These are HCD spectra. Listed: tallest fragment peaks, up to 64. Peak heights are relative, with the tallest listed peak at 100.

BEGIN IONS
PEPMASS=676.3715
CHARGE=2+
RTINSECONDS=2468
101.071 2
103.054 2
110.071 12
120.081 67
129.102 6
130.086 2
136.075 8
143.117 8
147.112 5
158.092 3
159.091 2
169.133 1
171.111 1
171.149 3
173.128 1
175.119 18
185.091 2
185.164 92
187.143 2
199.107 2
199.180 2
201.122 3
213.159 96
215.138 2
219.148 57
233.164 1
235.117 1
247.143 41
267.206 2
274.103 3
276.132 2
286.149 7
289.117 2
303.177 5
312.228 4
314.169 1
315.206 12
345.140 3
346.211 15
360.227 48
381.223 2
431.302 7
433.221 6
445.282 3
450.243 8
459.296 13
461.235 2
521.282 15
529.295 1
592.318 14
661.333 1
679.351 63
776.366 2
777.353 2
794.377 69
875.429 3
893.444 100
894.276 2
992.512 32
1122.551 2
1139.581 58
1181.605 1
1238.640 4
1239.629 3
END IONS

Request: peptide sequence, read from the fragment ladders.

Neutral mass 1350.728 Da (precursor m/z 676.3715, 2+).

y series from the C-terminal end, starting value H2O + H+ (19.018):
y1 175.119: +156.101 = R
y2 303.177: +128.058 = Q
y3 450.243: +147.066 = F
y4 521.282: +71.039 = A
y5 592.318: +71.036 = A
y6 679.351: +87.033 = S
y7 794.377: +115.026 = D
y8 893.444: +99.067 = V
y9 992.512: +99.068 = V
y10 1139.581: +147.069 = F
y11 1238.640: +99.059 = V
Remaining mass between the last y ion and MH+: 113.10 = L/I

From the N-terminus, the b series, with one proton (1.007) as its origin:
b2 213.159: +212.152 = a gap, perhaps L/I + V
b3 360.227: +147.068 = F
b4 459.296: +99.069 = V

The matched peptide is IVFVVDSAAFQR, calculated mass 1350.730 Da. Note that the steps do not separate L from I.

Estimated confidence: 0.99
Ion assignments: Q immonium 101.07 | F immonium 120.08 | y1-NH3 158.09 | y1 175.12 | a2 185.16 | b2 213.16 | internal VF-CO 219.15 | internal VF 247.14 | internal DSA 274.10 | internal FQ 276.13 | y2-NH3 286.15 | y2 303.18 | internal VVD 314.17 | internal DSAA 345.14 | internal VFV 346.21 | b3 360.23 | a4 431.30 | y3-NH3 433.22 | internal VFVV 445.28 | y3 450.24 | b4 459.30 | internal FVVD 461.24 | y4 521.28 | y5 592.32 | y6-H2O 661.33 | y6 679.35 | y7-H2O 776.37 | y7-NH3 777.35 | y7 794.38 | y8-H2O 875.43 | y8 893.44 | y9 992.51 | y10-NH3 1122.55 | y10 1139.58 | y11 1238.64